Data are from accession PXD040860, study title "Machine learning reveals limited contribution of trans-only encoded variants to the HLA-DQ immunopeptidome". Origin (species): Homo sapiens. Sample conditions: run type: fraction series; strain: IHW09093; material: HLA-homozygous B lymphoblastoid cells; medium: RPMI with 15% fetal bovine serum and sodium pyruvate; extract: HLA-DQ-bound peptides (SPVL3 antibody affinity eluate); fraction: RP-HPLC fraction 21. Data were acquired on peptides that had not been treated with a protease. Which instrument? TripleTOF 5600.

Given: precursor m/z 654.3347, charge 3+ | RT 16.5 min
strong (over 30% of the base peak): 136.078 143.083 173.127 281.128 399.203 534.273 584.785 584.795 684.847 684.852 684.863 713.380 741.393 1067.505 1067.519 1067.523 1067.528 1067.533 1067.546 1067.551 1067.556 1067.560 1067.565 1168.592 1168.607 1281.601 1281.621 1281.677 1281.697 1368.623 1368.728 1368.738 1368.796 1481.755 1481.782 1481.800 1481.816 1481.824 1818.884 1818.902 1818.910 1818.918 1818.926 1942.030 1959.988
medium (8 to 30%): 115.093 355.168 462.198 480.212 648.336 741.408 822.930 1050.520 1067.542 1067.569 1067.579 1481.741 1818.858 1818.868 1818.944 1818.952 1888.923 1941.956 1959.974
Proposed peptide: AASSYLSLTPEQWKSHR - 0.99
Mods: none; Formula: C87H133N25O27; Calculated monoisotopic mass: 1959.9803 Da; Mass error: +1.0 ppm; Bonds covered: 9 of 16; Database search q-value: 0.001; Observed mass: 1959.982 Da
Assigned peaks:
m/z 684.852: y11^2+
m/z 534.273: y8^2+
m/z 1281.677: y10
m/z 741.393: y12^2+
m/z 1818.910: y15
m/z 1481.782: y12
m/z 143.083: b2
m/z 1168.592: y9
m/z 1368.728: y11
m/z 136.078: Y immonium
m/z 713.380: y5
m/z 584.795: y9^2+
m/z 399.203: y3
m/z 1050.520: y8-17
m/z 648.336: parent-18^3+
m/z 462.198: b5-18
m/z 480.212: b5
m/z 1067.542: y8
m/z 822.930: y13^2+